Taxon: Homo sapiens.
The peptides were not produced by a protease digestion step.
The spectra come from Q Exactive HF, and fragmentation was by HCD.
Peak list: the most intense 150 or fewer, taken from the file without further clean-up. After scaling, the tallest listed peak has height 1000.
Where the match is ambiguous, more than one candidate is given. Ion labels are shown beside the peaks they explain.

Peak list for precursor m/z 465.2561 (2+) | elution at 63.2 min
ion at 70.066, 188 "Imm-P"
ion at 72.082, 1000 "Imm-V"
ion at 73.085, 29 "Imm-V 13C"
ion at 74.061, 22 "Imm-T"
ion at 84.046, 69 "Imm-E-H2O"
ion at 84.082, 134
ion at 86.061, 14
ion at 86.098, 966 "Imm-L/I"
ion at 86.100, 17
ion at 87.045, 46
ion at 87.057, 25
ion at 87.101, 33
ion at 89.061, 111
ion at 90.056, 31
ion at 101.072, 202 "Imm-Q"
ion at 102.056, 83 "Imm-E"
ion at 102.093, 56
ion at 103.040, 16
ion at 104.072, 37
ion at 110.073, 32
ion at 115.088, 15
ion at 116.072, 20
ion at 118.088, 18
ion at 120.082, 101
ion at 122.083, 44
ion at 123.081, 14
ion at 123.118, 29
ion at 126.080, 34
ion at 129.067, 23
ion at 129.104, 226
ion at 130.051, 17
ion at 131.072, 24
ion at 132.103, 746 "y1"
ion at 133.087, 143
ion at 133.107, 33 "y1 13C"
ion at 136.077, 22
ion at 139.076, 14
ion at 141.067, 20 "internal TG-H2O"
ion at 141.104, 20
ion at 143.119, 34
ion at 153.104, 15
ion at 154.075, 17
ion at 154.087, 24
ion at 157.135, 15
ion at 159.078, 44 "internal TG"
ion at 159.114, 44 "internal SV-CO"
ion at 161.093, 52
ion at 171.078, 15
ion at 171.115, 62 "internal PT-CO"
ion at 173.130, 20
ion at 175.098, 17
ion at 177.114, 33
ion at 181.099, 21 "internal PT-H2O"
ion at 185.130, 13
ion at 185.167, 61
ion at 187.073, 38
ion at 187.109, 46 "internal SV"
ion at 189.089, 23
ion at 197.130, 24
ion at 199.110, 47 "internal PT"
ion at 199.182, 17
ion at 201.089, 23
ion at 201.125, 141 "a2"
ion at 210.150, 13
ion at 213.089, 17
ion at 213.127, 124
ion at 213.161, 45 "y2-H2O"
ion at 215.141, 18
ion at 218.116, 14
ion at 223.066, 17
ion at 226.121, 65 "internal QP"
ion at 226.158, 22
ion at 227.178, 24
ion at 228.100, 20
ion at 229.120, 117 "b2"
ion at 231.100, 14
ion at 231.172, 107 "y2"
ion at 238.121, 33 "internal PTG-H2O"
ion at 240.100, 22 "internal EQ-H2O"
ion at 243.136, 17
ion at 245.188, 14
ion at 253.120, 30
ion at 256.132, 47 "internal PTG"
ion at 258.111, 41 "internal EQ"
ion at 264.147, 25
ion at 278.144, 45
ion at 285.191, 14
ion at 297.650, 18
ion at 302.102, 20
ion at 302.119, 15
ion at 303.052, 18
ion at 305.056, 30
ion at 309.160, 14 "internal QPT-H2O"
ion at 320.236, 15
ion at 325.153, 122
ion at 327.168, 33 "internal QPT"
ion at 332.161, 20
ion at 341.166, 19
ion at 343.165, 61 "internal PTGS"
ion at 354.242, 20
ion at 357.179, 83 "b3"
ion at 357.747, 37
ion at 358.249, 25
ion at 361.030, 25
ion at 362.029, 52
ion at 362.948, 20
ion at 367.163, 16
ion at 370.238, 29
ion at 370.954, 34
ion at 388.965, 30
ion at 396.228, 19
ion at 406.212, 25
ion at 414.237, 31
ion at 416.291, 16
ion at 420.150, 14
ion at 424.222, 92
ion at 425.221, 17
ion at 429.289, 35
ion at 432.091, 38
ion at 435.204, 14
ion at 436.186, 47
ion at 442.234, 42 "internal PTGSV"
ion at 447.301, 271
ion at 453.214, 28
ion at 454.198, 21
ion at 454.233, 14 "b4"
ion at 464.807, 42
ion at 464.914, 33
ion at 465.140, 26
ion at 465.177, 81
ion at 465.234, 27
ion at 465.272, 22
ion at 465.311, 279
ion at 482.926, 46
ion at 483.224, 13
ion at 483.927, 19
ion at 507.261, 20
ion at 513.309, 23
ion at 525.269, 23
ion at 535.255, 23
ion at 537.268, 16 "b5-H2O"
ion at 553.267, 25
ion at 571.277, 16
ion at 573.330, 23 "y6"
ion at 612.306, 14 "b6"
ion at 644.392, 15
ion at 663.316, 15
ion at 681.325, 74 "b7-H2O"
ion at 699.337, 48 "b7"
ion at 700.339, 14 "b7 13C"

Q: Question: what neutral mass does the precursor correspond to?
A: First m/z − 1.00728, then × 2: 928.498 Da.

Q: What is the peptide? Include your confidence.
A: VEQPTGSVL
Conf.: fairly confident

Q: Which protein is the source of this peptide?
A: RAF proto-oncogene serine/threonine-protein kinase (RAF1, P04049), residues 502 to 510.

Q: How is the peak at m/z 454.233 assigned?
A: You are looking at b4 at m/z 454.233, which corresponds to the first 4 residues (VEQP), charge 1+.